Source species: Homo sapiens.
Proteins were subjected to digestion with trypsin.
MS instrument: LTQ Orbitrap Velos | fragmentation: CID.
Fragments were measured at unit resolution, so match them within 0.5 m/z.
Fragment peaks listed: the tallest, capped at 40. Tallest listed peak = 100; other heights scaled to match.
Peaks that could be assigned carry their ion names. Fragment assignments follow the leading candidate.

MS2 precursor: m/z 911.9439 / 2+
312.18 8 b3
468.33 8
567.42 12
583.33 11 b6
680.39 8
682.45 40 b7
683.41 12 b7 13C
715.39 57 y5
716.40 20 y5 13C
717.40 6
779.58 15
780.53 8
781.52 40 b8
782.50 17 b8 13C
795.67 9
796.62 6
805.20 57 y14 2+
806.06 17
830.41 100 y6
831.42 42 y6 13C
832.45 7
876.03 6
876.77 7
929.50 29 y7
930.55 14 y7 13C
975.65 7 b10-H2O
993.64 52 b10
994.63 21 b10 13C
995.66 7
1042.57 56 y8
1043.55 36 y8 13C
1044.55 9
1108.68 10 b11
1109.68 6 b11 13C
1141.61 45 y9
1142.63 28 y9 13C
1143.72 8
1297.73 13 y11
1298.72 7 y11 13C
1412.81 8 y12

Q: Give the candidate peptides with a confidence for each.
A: VDPVDGVVLVDPDY[+79.9663]LK (prob. 99%)

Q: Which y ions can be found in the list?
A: y5, y6, y7, y8, y9, y11, y12 and y14.

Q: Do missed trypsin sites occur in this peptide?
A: None.

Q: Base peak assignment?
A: The peak at m/z 830.41 comes from y6, that is, the last 6 residues (DPDYLK), charge 1+.

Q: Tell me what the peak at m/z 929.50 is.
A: Peak at m/z 929.50, assigned y7: the last 7 residues (VDPDYLK), charge 1+.